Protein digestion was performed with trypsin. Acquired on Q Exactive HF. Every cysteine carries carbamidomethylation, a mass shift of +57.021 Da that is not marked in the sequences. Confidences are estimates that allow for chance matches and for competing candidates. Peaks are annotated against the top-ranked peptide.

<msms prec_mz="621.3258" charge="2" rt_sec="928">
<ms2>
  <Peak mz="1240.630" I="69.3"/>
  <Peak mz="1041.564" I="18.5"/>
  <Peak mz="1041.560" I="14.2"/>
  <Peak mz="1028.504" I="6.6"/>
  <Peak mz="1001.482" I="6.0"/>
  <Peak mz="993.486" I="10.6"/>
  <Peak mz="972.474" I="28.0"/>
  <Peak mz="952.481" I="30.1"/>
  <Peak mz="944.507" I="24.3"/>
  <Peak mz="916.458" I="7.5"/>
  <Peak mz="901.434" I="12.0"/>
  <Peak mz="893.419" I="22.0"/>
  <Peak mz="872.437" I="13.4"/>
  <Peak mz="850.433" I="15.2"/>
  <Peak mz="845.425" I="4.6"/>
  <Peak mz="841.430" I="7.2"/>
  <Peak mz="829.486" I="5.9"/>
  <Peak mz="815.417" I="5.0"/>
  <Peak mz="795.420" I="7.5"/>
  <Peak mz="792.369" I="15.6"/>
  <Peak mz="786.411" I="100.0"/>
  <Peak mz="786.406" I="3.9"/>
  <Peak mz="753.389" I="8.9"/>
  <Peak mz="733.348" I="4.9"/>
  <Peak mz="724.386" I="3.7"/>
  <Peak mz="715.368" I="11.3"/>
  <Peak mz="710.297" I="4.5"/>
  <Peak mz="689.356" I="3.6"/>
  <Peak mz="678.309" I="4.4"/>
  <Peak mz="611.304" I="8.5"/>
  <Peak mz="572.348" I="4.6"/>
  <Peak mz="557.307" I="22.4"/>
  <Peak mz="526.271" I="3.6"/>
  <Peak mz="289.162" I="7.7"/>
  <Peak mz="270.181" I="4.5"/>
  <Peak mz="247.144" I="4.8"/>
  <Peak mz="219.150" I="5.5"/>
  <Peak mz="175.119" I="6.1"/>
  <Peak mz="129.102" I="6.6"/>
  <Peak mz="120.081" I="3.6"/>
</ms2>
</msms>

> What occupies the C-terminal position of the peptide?
Arginine [R].

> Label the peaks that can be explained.
786.411 -> y8, 972.474 -> y10, 901.434 -> y9, 175.119 -> y1, 270.181 -> b3, 689.356 -> y7

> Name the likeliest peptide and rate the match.
- LGVADPAETAAAR (prob. 0.99)

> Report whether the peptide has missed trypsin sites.
No missed cleavages.